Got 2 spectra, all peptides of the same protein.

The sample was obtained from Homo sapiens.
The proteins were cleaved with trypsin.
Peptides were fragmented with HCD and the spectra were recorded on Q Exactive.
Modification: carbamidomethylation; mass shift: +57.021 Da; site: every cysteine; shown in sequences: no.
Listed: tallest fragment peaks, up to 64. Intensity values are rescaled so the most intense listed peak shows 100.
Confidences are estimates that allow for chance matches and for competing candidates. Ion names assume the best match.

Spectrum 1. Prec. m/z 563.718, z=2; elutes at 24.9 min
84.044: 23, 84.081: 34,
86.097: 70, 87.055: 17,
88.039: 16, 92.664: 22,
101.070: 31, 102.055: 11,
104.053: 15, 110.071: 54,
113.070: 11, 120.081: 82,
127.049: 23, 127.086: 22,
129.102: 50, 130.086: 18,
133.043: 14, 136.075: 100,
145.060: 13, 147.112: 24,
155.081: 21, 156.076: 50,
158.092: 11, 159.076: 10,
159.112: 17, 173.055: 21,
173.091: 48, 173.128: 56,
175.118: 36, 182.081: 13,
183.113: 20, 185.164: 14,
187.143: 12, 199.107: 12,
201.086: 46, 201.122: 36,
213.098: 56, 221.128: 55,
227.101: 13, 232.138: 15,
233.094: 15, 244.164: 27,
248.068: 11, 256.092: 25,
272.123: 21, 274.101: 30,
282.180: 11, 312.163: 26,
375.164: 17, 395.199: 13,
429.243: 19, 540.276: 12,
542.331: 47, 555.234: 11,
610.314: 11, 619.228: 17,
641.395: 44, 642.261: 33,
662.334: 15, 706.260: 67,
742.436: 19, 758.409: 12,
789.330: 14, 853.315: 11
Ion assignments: 156.076 [y1+], 213.098 [y2+], 312.163 [y3+], 619.228 [y5+], 706.260 [y6+], 173.055 [b2+], 274.101 [b3+], 395.199 [y4-CH4SO+], 555.234 [y5-CH4SO+], 642.261 [y6-CH4SO+], 789.330 [y7-CH4SO+], 256.092 [b3-H2O+], 145.060 [a2+], 88.039 [Imm-D], 104.053 [Imm-M], 110.071 [Imm-H], 120.081 [Imm-F], 133.043 [Imm-C(cam)]
Assignment: GDTFSCM[Oxidation]VGH
Assignment confidence: 0.99

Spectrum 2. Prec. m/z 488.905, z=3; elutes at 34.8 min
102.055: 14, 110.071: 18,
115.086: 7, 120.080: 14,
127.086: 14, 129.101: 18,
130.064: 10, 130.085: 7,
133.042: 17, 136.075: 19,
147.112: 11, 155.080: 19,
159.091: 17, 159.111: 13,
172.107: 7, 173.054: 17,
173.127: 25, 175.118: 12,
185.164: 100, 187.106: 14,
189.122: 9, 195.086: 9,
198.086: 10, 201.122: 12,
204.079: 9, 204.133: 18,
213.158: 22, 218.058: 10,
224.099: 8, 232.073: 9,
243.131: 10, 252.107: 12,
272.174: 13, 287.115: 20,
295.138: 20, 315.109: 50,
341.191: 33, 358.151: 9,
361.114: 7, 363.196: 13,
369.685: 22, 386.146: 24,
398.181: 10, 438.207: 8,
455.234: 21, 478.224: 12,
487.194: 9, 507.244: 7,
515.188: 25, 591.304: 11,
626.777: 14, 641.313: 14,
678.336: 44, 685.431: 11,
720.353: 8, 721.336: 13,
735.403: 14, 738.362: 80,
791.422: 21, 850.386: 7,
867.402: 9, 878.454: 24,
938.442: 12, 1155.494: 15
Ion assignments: 147.112 [y1+], 204.133 [y2+], 341.191 [y3+], 455.234 [y4+], 641.313 [y5+], 738.362 [y6+], 369.685 [y6++], 867.402 [y7+], 938.442 [y8+], 1155.494 [y10+], 626.777 [y11++], 213.158 [b2+], 129.101 [y1-H2O+], 130.085 [y1-NH3+], 187.106 [y2-NH3+], 438.207 [y4-NH3+], 721.336 [y6-NH3+], 850.386 [y7-NH3+], 185.164 [a2+], 127.086 [int. PG-CO], 155.080 [int. PG], 195.086 [int. HG], 204.079 [int. CA-CO], 218.058 [int. GC], 232.073 [int. CA], 252.107 [int. NH], 315.109 [int. PGC], 361.114 [int. CAE], 386.146 [int. PGCA], 398.181 [int. PWN], 515.188 [int. PGCAE], 102.055 [Imm-E], 110.071 [Imm-H], 133.042 [Imm-C(cam)], 159.091 [Imm-W]
Assignment: VLPGCAEPWNHGK
Assignment confidence: 0.99

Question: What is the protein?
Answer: Immunoglobulin heavy constant alpha 1 (IGHA1, P01876).

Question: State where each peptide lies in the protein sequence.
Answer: VLPGCAEPWNHGK (188-200), GDTFSCMVGH (308-317).

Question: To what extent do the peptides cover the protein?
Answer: covered=23; length=398 residues; coverage=6%